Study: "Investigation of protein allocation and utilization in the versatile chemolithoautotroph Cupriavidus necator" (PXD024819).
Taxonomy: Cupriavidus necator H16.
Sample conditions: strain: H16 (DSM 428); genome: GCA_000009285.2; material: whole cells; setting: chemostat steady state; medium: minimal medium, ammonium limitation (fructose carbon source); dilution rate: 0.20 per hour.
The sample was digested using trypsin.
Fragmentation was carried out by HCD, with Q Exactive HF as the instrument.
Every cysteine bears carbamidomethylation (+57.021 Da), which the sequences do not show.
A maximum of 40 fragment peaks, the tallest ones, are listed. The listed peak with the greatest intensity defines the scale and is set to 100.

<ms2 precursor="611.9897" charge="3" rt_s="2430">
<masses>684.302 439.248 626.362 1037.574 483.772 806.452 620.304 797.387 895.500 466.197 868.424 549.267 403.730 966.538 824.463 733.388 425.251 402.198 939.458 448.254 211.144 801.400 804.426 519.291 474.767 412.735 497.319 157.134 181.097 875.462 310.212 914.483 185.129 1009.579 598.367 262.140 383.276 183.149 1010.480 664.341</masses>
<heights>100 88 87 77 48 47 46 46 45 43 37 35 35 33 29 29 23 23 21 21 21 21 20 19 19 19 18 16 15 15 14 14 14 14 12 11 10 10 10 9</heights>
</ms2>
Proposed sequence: RIINEPTAAALAFGM(ox)DK
Confidence in the match: 0.99
Molecular formula: C80H132N22O25S; Theoretical neutral mass: 1832.9455 Da; Error: +1.0 ppm; Backbone bonds with an ion: 10 of 16; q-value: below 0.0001; Protein: Chaperone protein DnaK (dnaK, Q0K757); Protein's organism: Cupriavidus necator; Observed mass: 1832.947 Da; Order not fixed by the main ion series: R1-I3, P6-T7, A12-F13, G14-M15, D16-K17
Ions assigned: AL-28 internal at 157.134, AL internal at 185.129, y2 at 262.140, b3 at 383.276, y4-64 at 402.198, b7-18^2+ at 403.730, b7^2+ at 412.735, b8-18^2+ at 439.248, b8^2+ at 448.254, y4 at 466.197, b9-18^2+ at 474.767, b9^2+ at 483.772, b4 at 497.319, b10^2+ at 519.291, y5-64 at 549.267, a5 at 598.367, y6-64 at 620.304, b5 at 626.362, y6 at 684.302, y7-64 at 733.388, y7 at 797.387, y8-64 at 804.426, b7-18 at 806.452, b7 at 824.463, y8 at 868.424, y9-64 at 875.462, b8 at 895.500, y9 at 939.458, b9 at 966.538, a10 at 1009.579, b10 at 1037.574